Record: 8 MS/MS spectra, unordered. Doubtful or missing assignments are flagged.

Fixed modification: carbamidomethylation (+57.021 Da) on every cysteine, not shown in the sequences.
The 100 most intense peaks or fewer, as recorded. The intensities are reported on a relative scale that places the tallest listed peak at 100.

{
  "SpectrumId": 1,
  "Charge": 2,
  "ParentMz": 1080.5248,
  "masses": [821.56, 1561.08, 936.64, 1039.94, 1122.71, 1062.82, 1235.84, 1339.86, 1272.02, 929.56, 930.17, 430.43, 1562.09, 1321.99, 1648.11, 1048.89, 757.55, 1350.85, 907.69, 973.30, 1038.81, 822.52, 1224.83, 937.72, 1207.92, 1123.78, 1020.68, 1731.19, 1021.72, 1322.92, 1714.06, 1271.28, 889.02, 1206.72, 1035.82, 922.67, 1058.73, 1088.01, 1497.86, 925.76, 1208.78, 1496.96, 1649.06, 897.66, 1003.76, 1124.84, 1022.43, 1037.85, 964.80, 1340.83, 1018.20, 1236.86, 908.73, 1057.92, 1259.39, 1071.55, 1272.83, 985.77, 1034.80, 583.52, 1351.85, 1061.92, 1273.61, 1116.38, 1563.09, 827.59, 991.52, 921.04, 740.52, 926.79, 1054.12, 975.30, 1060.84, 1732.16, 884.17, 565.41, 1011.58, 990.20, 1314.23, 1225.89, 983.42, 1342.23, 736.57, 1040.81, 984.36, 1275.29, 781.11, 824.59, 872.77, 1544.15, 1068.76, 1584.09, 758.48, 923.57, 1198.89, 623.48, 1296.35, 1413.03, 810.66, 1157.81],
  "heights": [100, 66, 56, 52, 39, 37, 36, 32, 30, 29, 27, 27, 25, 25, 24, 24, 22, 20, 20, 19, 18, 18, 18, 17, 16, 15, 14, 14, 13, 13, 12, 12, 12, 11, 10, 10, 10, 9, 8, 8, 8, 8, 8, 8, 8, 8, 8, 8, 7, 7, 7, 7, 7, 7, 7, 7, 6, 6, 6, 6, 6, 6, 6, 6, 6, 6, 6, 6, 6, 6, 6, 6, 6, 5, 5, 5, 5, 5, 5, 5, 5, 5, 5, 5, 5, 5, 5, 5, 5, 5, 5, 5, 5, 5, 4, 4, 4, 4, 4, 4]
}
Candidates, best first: {"QSSPLSPLDLWDPFM[Oxidation]PASR": "firm"}
PTMs: oxidation on M15
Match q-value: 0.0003
Protein: SHSP domain-containing protein (SELMODRAFT_172034, D8RJR5)
Species: Selaginella moellendorffii
Stretches of unproven order: Q1-S2, S3-L5, P7-L8, P13-F14, P16-R19
Peaks accounted for: y4 at 430.43; b6-NH3 at 583.52; y13++ at 781.11; b8 at 810.66; y7 at 821.56; y7 isotope at 822.52; y14++ at 824.59; a9 at 897.66; b9-H2O at 907.69; b9 at 925.76; b9 isotope at 926.79; y8 at 936.64; y8 isotope at 937.72; y17++ at 973.30; b10-H2O at 1020.68; b10 at 1038.81; y9 at 1122.71; y9 isotope at 1123.78; b11-H2O at 1206.72; b11 at 1224.83; b11 isotope at 1225.89; y10 at 1235.84; y10 isotope at 1236.86; b12 at 1339.86; b12 isotope at 1340.83; y11 at 1350.85; y11 isotope at 1351.85; y13 at 1561.08; y13 isotope at 1562.09; b14 at 1584.09; y14 at 1648.11; y14 isotope at 1649.06; b15-NH3 at 1714.06

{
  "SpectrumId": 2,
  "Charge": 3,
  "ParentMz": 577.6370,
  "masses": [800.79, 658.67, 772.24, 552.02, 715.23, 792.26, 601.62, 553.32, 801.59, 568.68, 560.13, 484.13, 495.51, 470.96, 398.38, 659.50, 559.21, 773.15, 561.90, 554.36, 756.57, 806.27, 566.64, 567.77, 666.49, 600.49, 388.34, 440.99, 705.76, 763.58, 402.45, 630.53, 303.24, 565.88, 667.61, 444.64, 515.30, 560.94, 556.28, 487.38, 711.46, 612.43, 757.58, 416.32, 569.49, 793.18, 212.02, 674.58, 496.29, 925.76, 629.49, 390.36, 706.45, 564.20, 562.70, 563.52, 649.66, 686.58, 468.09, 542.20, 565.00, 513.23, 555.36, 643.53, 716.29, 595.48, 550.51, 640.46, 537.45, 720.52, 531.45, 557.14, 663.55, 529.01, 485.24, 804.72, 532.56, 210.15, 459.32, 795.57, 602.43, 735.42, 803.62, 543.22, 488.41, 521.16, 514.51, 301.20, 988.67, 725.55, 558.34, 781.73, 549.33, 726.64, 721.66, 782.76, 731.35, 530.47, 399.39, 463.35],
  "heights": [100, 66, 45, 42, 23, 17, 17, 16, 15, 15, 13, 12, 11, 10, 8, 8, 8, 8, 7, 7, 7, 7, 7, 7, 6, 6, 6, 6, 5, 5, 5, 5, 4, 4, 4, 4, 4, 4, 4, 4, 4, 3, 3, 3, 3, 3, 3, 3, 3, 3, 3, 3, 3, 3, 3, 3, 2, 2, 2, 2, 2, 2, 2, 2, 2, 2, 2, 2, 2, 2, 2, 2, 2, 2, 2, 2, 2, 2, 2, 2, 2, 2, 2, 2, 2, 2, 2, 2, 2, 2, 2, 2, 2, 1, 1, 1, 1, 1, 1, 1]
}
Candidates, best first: {"MGNINVLTGSNGEIRR": "firm"}
PTMs: none
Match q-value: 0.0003
Stretches of unproven order: T8-R16
Peaks accounted for: b3 at 303.24; b4-H2O at 398.38; b4-H2O isotope at 399.39; y9++ at 495.51; b5-NH3 at 513.23; y10++ at 552.02; y11++ at 601.62; y12++ at 658.67; y13++ at 715.23; y14++ at 772.24; y15++ at 800.79

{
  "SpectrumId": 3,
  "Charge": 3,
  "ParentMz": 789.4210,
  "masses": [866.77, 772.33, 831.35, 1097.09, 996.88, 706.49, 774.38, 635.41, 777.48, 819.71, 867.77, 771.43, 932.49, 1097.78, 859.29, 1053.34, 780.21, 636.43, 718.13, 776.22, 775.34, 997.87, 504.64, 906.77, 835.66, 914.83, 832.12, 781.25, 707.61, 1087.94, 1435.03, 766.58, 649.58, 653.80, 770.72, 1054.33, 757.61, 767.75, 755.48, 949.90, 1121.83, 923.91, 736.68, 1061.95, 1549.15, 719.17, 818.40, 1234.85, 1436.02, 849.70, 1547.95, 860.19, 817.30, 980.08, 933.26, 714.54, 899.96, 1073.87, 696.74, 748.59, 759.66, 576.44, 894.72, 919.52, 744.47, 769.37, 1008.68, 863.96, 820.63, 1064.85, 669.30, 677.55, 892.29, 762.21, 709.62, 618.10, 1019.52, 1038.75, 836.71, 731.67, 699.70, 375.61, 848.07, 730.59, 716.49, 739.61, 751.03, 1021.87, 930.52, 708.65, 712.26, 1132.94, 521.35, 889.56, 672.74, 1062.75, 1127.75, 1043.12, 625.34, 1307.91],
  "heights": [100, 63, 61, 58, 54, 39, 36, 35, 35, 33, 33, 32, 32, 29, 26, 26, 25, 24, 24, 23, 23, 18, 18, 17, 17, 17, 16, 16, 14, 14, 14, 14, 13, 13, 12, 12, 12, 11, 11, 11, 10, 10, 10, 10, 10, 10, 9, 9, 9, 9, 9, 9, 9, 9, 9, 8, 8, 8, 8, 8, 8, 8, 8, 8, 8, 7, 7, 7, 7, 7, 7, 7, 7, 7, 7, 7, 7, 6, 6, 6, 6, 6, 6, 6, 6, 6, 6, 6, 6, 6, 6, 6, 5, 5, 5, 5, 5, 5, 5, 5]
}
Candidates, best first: {"FLFLGAGEAGTGIAEIIAMEISR": "firm"}
PTMs: none
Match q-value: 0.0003
Stretches of unproven order: F1-F3, G5-A6, G7-E8, G10-T11, I17-A18, S22-R23
Peaks accounted for: y4 at 504.64; b4 at 521.35; b13++ at 618.10; y5 at 635.41; b6 at 649.58; b14++ at 653.80; y6 or b7 at 706.49; b15++ at 718.13; y15-H2O++ at 757.61; y15++ at 766.58; b16++ at 774.38; y7 at 819.71; y7 isotope at 820.63; b17++ or y16++ at 831.35; b8 at 835.66; b8 isotope at 836.71; b18++ at 866.77; b9 at 906.77; y19++ at 923.91; y8 or b19++ at 932.49; y20++ at 980.08; b20++ at 996.88; b21++ at 1053.34; y9 at 1061.95; b11 at 1064.85; b22-H2O++ at 1087.94; b12 at 1121.83; y10 at 1132.94; b13 at 1234.85; b15 at 1435.03; b15 isotope at 1436.02; b16 at 1547.95; b16 isotope at 1549.15

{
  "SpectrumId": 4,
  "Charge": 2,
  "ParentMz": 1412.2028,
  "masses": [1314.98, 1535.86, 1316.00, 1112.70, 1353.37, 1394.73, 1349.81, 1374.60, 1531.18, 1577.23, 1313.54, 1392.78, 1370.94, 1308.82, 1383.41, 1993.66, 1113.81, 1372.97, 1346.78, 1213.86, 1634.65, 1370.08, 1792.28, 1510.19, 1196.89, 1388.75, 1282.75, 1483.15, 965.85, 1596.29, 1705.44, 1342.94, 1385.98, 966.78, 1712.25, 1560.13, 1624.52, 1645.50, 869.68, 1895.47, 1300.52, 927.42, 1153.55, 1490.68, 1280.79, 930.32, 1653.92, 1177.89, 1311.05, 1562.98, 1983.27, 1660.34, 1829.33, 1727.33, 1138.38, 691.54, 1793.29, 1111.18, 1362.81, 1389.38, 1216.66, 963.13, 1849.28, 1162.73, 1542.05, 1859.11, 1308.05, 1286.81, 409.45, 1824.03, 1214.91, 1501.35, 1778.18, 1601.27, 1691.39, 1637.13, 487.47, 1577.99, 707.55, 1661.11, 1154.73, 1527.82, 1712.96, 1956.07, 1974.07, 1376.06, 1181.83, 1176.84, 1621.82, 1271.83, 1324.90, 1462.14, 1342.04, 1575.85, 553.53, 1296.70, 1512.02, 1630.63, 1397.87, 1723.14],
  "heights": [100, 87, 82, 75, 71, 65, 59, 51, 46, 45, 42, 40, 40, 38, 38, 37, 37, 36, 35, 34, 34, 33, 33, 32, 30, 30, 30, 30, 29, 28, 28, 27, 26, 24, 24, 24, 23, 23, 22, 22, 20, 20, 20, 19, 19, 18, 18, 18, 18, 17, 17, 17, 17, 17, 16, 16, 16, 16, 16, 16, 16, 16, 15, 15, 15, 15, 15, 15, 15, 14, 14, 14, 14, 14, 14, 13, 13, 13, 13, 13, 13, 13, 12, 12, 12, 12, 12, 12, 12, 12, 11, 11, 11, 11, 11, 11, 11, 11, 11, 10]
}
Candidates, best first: {"VVIAGLSNDYSQYVTTFEEYQIQR": "good"}
PTMs: none
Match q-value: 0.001
Stretches of unproven order: I3-L6, S7-D9, S11-Q12, Y13-V14, Y20-R24
Peaks accounted for: b6 at 553.53; y5 at 707.55; b9 at 869.68; y7 at 965.85; y8 at 1112.70; y8 isotope at 1113.81; y9-NH3 at 1196.89; y9 at 1213.86; y9 isotope at 1214.91; y22++ at 1313.54; y10 at 1314.98; y10 isotope at 1316.00; b14 at 1510.19; y12-NH3 at 1560.13; y12 at 1577.23; b16 at 1712.25; y14 at 1792.28; y14 isotope at 1793.29; b17 at 1859.11

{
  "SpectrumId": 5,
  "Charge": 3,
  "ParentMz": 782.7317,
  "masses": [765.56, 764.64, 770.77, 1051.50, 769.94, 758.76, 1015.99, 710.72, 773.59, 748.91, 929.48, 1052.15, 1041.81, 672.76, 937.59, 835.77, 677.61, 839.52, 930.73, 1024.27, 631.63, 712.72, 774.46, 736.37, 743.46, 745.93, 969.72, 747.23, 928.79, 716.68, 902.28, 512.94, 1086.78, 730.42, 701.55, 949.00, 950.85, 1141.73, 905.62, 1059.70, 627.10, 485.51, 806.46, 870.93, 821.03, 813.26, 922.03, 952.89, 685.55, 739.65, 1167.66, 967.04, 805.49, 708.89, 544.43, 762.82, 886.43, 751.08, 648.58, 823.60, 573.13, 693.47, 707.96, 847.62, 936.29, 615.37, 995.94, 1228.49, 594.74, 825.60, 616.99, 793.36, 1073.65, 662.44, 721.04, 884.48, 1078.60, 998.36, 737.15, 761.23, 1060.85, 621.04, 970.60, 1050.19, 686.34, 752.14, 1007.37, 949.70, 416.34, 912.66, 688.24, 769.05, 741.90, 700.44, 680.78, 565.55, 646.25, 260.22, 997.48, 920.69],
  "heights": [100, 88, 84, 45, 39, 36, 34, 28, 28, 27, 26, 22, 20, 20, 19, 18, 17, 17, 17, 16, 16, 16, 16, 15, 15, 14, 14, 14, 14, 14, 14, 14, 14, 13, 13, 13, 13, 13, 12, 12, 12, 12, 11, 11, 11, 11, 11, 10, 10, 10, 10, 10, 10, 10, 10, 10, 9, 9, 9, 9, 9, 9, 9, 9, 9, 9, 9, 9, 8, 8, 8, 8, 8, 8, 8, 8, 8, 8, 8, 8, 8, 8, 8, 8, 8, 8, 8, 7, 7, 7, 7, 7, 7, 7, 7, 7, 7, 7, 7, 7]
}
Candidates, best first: {"TYLLWFGSFSTLEEQQVAAR": "good"}
PTMs: none
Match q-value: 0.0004
Stretches of unproven order: T1-Y2, F6-S10, T11-E13
Peaks accounted for: y4 at 416.34; y5 at 544.43; y10++ at 573.13; y6 at 672.76; b5 at 677.61; b13-H2O++ at 764.64; b13++ at 773.59; y15++ at 835.77; b15++ at 902.28; y8-H2O at 912.66; y16++ at 928.79; b17++ at 1015.99; y18++ at 1041.81; b18++ at 1051.50; b19++ at 1086.78

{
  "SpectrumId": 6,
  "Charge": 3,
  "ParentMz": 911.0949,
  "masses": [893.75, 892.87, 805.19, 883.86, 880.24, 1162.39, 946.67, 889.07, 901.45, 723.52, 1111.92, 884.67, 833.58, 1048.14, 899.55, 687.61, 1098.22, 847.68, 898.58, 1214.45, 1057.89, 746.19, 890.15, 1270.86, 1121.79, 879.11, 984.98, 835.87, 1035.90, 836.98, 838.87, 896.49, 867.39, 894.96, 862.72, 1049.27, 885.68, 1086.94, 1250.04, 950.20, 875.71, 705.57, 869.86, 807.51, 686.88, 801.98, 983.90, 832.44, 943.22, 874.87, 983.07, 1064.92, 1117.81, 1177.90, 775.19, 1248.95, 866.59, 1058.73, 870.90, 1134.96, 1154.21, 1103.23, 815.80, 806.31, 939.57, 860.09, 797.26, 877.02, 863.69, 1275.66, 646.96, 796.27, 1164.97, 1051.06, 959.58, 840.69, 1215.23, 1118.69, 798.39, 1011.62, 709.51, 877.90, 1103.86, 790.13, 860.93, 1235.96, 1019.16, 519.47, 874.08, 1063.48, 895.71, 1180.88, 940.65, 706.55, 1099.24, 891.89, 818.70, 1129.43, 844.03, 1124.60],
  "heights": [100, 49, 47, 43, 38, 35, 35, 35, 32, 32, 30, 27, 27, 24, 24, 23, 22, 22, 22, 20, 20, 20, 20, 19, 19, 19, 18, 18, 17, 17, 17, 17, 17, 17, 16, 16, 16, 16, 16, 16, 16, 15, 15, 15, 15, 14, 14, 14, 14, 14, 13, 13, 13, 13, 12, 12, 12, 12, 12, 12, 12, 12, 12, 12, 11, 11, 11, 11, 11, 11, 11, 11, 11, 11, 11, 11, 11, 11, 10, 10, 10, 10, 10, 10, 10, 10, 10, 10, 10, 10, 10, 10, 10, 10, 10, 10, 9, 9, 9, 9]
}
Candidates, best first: {"EM[Oxidation]GEITGIYM[Oxidation]IDDEGVLQSVDVSAK": "good"}
PTMs: oxidation on M2 and oxidation on M10
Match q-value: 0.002
Protein: Photosystem II reaction center Psb28 protein (SELMODRAFT_108203, D8R5B3)
Species: Selaginella moellendorffii
Stretches of unproven order: E1-I8, Y9-I11, D12-G15, S23-K25
Peaks accounted for: y5 at 519.47; y7 at 705.57; y8 at 833.58; b15++ at 844.03; b8 at 847.68; b16++ at 893.75; y17++ at 943.22; y9 at 946.67; b17++ at 950.20; b19++ at 1057.89; b21++ at 1164.97; b22++ at 1214.45; b11 at 1270.86

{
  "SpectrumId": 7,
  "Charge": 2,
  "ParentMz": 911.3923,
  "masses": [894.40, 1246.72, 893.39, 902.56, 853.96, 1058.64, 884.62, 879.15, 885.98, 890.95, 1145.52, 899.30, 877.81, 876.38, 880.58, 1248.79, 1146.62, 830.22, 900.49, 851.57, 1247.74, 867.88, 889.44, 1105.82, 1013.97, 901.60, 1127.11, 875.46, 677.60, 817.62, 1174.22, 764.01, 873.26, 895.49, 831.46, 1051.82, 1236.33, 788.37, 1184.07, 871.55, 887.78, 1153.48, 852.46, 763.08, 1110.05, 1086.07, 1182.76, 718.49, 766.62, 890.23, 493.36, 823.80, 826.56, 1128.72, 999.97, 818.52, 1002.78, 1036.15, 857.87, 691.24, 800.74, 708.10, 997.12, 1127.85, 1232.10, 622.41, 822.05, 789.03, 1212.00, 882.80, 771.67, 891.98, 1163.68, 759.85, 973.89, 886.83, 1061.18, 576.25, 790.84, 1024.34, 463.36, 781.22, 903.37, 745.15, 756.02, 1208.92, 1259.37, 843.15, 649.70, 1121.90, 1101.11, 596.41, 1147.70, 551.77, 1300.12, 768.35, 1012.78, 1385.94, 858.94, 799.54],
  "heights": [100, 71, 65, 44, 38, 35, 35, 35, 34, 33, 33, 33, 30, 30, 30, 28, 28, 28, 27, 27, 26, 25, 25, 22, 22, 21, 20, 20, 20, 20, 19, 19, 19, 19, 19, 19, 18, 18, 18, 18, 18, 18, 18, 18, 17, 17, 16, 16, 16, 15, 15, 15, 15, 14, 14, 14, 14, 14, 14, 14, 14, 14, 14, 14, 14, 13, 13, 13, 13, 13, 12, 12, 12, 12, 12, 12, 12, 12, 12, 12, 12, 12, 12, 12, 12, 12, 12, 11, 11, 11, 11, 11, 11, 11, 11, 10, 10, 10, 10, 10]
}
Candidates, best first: {"GIEYLTSGTM[Oxidation]MEGECK": "tentative", "GIEYLTSGTMM[Oxidation]EGECK": "tentative"}
These differ only in where the modification sits.
Peaks accounted for, assuming the first: b4 at 463.36; y4 at 493.36; y5 at 622.41; b6 at 677.60; precursor-H2O++ at 902.56; y9 at 1058.64; y10 at 1145.52; y10 isotope at 1146.62; b11-H2O at 1182.76; y11 at 1246.72; y11 isotope at 1247.74

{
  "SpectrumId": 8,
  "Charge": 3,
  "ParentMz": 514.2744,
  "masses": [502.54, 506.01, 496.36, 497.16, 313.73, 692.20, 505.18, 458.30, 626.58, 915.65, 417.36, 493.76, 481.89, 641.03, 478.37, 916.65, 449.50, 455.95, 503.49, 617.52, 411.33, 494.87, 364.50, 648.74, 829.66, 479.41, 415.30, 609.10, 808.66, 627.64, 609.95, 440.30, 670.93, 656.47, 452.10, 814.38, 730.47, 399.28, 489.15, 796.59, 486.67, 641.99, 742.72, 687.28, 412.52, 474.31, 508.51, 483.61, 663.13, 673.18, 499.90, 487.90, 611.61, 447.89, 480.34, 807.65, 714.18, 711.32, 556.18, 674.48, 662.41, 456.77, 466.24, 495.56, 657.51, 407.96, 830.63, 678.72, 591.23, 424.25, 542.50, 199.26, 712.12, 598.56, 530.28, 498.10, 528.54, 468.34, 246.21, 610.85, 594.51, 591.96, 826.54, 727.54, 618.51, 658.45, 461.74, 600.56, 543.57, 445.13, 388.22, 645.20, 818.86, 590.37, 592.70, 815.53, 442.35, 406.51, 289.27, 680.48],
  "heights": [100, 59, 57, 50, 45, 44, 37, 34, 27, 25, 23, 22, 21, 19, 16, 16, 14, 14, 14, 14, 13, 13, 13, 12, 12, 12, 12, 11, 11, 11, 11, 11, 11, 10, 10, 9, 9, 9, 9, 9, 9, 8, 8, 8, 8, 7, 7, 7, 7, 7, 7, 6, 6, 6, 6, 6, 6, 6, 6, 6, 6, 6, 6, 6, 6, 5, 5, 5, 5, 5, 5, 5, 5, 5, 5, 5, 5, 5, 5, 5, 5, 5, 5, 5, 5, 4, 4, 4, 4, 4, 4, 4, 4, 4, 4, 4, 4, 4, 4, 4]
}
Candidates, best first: {"SAADRDPTTPAGIIR": "firm"}
PTMs: none
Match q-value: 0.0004
Stretches of unproven order: S1-A2, D4-T8, P10-R15
Peaks accounted for: y6++ at 313.73; y7++ at 364.50; b9-H2O++ at 449.50; y4 or b9++ at 458.30; y6 at 626.58; y12++ at 656.47; y13++ at 692.20; b8 at 814.38; b8 isotope at 815.53; b9 at 915.65; b9 isotope at 916.65

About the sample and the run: Organism(s): Selaginella moellendorffii. Co-fractionation mass spectrometry of a native protein extract from the spike moss Selaginella moellendorffii to discover conserved protein complexes. One extract from green tissue was separated by size exclusion chromatography and by a triple-column ion exchange series, and each fraction was analysed by LC-MS/MS. Proteolysis: trypsin. Data acquired on Orbitrap Fusion Lumos. Fragment tolerance: 0.5 m/z.